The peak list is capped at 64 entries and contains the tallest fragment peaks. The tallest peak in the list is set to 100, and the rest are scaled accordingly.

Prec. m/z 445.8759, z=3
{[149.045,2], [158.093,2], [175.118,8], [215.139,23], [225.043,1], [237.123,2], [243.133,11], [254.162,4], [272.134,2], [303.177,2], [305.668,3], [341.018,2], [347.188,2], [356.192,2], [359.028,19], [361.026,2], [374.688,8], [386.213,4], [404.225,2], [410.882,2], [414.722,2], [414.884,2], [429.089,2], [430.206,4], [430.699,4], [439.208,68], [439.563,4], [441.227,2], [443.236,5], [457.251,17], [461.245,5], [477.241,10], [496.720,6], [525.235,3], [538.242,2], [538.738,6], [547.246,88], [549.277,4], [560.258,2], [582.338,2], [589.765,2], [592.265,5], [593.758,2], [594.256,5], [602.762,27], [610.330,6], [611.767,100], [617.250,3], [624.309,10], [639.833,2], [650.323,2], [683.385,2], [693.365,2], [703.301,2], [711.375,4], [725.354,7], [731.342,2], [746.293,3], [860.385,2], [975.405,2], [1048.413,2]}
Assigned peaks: 158.093 y1-NH3 | 175.118 y1 | 215.139 a2 | 243.133 b2 | 272.134 y2-NH3 | 374.688 y6^2 | 430.206 y7-H2O^2 | 430.699 y7-NH3^2 | 439.208 y7^2 | 477.241 y4 | 496.720 y8^2 | 538.242 y9-H2O^2 | 538.738 y9-NH3^2 | 547.246 y9^2 | 592.265 y5 | 602.762 y10-H2O^2 | 611.767 y10^2 | 731.342 y6-NH3 | 860.385 y7-NH3 | 975.405 y8-NH3
Call: IETDERDSTNR
Assignment confidence: confident, 99%
Modifications: none; Molecular formula: C51H86N18O24; Calculated monoisotopic mass: 1334.6062 Da; Error: -0.3 ppm; Matched intensity: 72%; Cleavages seen: 8 of 10; Protein: General transcription factor IIE subunit 1 (GTF2E1, P29083); Protein positions: 114-124; Organism: Homo sapiens; Precursor neutral mass: 1334.606 Da; Stretches of unproven order: S8-N10

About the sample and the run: The sample was prepared from Homo sapiens. The digestion used trypsin. MS2 fragmentation method: HCD.